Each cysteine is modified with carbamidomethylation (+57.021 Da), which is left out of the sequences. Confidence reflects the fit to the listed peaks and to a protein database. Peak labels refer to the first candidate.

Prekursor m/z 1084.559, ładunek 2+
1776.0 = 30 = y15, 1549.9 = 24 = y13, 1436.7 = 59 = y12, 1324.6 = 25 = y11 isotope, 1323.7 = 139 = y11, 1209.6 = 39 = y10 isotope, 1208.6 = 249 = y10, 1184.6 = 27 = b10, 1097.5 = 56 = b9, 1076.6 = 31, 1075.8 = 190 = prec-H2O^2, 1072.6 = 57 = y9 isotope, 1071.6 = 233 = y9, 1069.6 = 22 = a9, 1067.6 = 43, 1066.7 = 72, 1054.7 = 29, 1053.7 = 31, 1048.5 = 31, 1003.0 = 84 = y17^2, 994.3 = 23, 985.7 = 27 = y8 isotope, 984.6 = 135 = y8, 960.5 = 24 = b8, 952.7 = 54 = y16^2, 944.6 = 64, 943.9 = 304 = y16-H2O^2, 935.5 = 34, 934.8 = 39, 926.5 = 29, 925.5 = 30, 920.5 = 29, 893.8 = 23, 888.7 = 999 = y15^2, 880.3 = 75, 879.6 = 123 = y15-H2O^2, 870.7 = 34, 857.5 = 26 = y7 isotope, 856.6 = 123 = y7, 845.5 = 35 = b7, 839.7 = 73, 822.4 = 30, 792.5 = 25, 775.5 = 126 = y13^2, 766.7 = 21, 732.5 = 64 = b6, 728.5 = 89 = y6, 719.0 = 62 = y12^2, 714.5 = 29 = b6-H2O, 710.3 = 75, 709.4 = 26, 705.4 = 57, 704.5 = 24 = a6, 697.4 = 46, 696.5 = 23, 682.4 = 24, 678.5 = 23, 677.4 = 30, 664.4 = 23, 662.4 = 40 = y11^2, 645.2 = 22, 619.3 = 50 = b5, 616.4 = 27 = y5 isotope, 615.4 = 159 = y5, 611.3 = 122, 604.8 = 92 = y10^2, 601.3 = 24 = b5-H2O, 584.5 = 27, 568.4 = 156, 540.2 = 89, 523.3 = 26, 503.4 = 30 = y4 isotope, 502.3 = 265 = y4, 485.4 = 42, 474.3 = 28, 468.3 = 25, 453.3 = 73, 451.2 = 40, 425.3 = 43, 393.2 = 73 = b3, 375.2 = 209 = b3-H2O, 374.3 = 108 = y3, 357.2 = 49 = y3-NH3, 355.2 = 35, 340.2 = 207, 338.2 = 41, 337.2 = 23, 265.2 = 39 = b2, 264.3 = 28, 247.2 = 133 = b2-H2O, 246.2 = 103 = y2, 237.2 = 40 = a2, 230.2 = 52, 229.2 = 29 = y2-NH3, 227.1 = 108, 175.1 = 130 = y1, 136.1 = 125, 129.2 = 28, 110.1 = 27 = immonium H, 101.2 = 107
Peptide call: YTQPELLDHSQQLIQQAR - 0.99
PTMs: none
Formula: C94H150N28O31
Calculated monoisotopic mass: 2167.1022 Da
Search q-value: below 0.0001
Observed mass: 2167.103 Da
Residues the ladder does not order: P4-E5

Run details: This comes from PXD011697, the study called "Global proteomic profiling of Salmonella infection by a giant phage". Taxon: Salmonella phage SPN3US. Recorded for this sample: material: cells; medium: M9CA medium with glucose. For digestion, trypsin was used. Data were collected on Orbitrap Fusion Lumos. Fragment masses are of low resolution, good to about 0.5 m/z.